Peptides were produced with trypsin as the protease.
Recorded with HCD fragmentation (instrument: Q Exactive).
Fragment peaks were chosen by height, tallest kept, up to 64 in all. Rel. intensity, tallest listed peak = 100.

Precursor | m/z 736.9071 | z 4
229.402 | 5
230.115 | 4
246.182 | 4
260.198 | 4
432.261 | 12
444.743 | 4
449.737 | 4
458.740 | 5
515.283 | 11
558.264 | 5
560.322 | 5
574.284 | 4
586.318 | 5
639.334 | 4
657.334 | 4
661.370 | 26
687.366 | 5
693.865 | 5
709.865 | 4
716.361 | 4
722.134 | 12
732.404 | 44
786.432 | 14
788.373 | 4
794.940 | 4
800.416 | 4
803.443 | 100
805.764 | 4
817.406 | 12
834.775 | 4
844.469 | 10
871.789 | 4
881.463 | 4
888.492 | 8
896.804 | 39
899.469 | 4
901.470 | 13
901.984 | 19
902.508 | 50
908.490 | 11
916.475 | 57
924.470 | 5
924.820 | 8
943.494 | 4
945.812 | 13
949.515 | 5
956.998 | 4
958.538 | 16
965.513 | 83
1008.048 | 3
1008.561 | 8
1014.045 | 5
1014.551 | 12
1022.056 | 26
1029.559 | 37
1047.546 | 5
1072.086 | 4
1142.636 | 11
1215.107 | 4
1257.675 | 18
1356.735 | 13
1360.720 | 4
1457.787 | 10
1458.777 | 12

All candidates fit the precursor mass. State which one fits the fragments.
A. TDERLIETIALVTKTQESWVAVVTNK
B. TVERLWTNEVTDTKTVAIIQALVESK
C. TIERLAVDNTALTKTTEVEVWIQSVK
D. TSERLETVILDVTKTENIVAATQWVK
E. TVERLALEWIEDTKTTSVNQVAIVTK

D, which is TSERLETVILDVTKTENIVAATQWVK.

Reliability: 99%
Fragment annotation: y2 at 246.182; y3 at 432.261; y4 at 560.322; y5 at 661.370; y6 at 732.404; y7 at 803.443; y8 at 902.508; y14 2+ at 794.940; y15 2+ at 844.469; y16 2+ at 901.984; y17 2+ at 958.538; b6 at 716.361; b7 at 817.406; b8 at 916.475; b8 2+ at 458.740; b9 at 1029.559; b9 2+ at 515.283; b10 at 1142.636; b11 at 1257.675; b12 at 1356.735; b13 at 1457.787; b16 2+ at 908.490; b17 2+ at 965.513; b18 2+ at 1022.056; y14-NH3 2+ at 786.432; y17-H2O 2+ at 949.515; b8-H2O 2+ at 449.737; b17-NH3 2+ at 956.998; TQ internal at 230.115